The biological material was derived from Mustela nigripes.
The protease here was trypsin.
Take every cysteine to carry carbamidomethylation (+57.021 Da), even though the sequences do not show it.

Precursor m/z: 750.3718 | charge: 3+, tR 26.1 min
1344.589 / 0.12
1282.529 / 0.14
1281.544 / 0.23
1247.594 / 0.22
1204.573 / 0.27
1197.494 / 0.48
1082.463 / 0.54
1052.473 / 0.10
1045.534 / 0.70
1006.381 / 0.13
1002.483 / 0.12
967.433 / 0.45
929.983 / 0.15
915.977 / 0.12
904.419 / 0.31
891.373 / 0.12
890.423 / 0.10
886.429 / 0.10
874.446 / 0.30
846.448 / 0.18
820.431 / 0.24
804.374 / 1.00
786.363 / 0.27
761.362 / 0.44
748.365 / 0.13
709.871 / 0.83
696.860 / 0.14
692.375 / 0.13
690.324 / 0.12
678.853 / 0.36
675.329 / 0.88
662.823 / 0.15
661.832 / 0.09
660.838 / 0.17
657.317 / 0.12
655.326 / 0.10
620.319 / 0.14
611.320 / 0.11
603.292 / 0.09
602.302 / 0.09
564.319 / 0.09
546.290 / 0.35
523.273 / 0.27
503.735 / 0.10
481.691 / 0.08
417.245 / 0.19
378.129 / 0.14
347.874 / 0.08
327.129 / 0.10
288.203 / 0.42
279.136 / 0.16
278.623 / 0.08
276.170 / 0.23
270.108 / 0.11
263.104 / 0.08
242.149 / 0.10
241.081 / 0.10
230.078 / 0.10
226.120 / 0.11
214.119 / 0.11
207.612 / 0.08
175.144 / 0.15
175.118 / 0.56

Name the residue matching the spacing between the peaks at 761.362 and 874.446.
The peaks are 113.084 apart, matching leucine or isoleucine (L/I) with residue mass 113.084.

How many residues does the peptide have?
It contains 19 residues.

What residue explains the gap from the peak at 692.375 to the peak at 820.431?
The gap comes to 128.056. The residue that fits is glutamine (Q), residue mass 128.059.

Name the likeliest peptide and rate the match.
VRESMSALQSDPQQQELFR
Estimated probability: 0.99

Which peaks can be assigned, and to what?
175.118 -> y(1), 564.319 -> y(4), 692.375 -> y(5), 820.431 -> y(6), 1045.534 -> y(8), 523.273 -> y(8)^2, 1247.594 -> y(10), 603.292 -> b(5), 690.324 -> b(6), 761.362 -> b(7), 874.446 -> b(8), 1204.573 -> b(11), 846.448 -> a(8)
Further peaks fit a co-eluting peptide: FKGPGDTSNFDDYEEEEIR [z=3] - 276.170 -> b(2), 288.203 -> y(2), 417.245 -> y(3), 546.290 -> y(4), 675.329 -> y(5), 804.374 -> y(6), 904.419 -> b(9), 967.433 -> y(7), 1082.463 -> y(8), 1197.494 -> y(9), 1281.544 -> b(12)